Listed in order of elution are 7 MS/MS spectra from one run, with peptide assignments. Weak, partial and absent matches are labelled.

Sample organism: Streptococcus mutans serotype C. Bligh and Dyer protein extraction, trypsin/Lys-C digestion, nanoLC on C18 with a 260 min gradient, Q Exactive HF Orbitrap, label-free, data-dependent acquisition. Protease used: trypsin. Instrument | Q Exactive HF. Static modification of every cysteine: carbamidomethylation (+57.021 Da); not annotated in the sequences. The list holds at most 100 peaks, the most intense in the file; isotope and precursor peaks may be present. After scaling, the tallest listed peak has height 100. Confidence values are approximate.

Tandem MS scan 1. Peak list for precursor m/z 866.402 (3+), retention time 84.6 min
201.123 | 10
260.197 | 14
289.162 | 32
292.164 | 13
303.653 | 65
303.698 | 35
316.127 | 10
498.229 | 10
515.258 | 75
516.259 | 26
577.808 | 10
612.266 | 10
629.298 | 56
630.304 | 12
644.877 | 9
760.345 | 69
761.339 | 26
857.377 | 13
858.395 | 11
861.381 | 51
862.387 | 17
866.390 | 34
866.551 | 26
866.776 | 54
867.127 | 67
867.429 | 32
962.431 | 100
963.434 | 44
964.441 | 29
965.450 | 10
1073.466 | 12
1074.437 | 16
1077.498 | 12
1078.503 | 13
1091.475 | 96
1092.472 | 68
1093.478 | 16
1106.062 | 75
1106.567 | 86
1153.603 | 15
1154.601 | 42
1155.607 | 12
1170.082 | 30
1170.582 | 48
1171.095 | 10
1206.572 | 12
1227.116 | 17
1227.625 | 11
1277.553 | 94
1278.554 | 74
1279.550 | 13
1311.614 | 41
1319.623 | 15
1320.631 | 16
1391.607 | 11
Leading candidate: YKGLGEMNADQLWETTMNPENR (high)
Chemical formula: C110H169N31O38S2
Calculated mass: 2596.1686 Da
Share of listed intensity explained: 55%
Fragment annotation: 289.162 y2, 515.258 y4, 629.298 y5, 760.345 y6, 861.381 y7, 962.431 y8, 1091.475 y9, 1277.553 y10, 292.164 b2, 1320.631 b12, 498.229 y4-NH3, 612.266 y5-NH3, 1073.466 y9-H2O, 1074.437 y9-NH3, 866.390 precursor+++, 316.127 int(WE), 516.259 y4 M+1, 630.304 y5 M+1, 862.387 y7 M+1, 963.434 y8 M+1, 964.441 y8 M+2, 965.450 y8 M+3, 1092.472 y9 M+1, 1093.478 y9 M+2, 1278.554 y10 M+1, 1279.550 y10 M+2

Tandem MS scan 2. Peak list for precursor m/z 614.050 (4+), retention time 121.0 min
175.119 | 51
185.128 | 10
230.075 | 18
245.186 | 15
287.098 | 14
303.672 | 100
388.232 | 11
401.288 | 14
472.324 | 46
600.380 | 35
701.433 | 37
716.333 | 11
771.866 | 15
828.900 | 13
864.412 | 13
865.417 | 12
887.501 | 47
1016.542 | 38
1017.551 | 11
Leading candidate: DNGYAVGGFNTNNLEWTQAILR (high)
Chemical formula: C108H161N31O35
Calculated mass: 2452.1771 Da
Share of listed intensity explained: 63%
Fragment annotation: 175.119 y1, 401.288 y3, 472.324 y4, 600.380 y5, 701.433 y6, 887.501 y7, 1016.542 y8, 230.075 b2, 287.098 b3, 185.128 int(AI), 1017.551 y8 M+1

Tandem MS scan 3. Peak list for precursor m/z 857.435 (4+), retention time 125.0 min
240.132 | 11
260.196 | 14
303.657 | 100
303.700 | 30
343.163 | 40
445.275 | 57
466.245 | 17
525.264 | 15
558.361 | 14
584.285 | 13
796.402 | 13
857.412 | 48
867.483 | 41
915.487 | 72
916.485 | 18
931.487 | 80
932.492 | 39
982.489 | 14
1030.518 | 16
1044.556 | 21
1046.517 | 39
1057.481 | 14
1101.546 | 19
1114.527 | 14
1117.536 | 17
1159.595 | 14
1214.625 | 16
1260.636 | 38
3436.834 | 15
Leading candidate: QKAVDTLGEEAAAVFDAHLM[Oxidation]VLADPEMIGQIK (very low) / QKAVDTLGEEAAAVFDAHLMVLADPEM[Oxidation]IGQIK (very low)
Same sequence; the site is what is uncertain.
Fragment annotation, taking the likeliest candidate: 260.196 y2, 445.275 y4, 558.361 y5, 915.487 y8, 1030.518 y9, 1101.546 y10, 1214.625 y11, 240.132 b2-NH3, 525.264 b5-NH3, 796.402 b8-NH3, 916.485 y8 M+1

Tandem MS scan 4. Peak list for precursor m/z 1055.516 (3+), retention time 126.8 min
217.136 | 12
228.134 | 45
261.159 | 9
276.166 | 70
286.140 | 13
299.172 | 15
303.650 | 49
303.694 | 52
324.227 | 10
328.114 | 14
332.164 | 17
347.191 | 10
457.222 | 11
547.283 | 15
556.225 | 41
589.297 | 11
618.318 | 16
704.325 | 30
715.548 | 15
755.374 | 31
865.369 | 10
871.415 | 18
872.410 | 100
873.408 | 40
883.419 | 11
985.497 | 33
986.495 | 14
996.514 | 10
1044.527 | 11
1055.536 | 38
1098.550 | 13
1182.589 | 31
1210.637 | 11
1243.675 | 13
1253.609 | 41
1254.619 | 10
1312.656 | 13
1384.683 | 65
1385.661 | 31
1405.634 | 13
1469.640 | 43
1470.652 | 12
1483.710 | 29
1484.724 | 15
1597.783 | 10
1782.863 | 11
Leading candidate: VQADYTGM[Oxidation]LGTVMNALVMADALQHAGVDTR (low) / VQADYTGMLGTVM[Oxidation]NALVMADALQHAGVDTR (low)
Same sequence; the site is what is uncertain.
Fragment annotation, taking the likeliest candidate: 276.166 y2, 547.283 y5, 618.318 y6, 755.374 y7, 883.419 y8, 996.514 y9, 1182.589 y11, 1253.609 y12, 1384.683 y13, 1483.710 y14, 228.134 b2, 299.172 b3, 332.164 int(TVM), 1254.619 y12 M+1, 1484.724 y14 M+1

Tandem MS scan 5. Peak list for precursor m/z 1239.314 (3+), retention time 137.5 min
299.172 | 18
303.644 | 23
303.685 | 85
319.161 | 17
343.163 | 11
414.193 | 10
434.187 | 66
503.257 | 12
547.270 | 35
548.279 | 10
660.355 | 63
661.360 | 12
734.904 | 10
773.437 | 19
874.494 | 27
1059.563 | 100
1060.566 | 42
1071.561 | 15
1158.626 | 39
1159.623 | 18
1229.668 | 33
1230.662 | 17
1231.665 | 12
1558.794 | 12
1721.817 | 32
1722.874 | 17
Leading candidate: QGIESTKDVIALNVAGGLDIYDDVAVGQTILIDDGK (high)
Chemical formula: C162H267N41O58
Calculated mass: 3714.9204 Da
Share of listed intensity explained: 76%
Fragment annotation: 319.161 y3, 434.187 y4, 547.270 y5, 660.355 y6, 773.437 y7, 874.494 y8, 1059.563 y10, 1158.626 y11, 1229.668 y12, 1558.794 y15, 299.172 b3, 1071.561 b10, 734.904 b14++, 343.163 int(GGLD), 548.279 y5 M+1, 661.360 y6 M+1, 1060.566 y10 M+1, 1159.623 y11 M+1, 1230.662 y12 M+1, 1231.665 y12 M+2

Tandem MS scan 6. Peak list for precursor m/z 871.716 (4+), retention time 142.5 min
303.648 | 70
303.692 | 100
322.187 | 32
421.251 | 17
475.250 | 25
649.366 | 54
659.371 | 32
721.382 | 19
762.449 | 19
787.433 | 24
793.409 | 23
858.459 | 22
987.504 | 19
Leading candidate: AHIVDLIKEVTGVDFWKEMTLAEAQALAQEK (high)
Chemical formula: C157H251N39O48S
Calculated mass: 3482.8119 Da
Share of listed intensity explained: 54%
Fragment annotation: 475.250 y4, 659.371 y6, 787.433 y7, 858.459 y8, 987.504 y9, 322.187 b3, 421.251 b4, 649.366 b6, 762.449 b7

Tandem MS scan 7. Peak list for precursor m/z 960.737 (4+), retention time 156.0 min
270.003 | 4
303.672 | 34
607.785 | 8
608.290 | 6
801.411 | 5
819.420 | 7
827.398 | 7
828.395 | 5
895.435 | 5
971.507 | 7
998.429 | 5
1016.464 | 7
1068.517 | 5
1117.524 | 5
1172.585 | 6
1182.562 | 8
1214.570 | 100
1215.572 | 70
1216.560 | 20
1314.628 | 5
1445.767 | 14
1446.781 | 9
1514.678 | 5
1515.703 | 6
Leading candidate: AILDNQGDLQNIGGISYLVELVNSVPTSANAEYYAK (low)
Fragment annotation: 1016.464 y9, 1117.524 y10, 1214.570 y11, 607.785 y11++, 1514.678 y14, 827.398 b8, 1068.517 b10, 1182.562 b11, 608.290 y11++ M+1, 828.395 b8 M+1, 1215.572 y11 M+1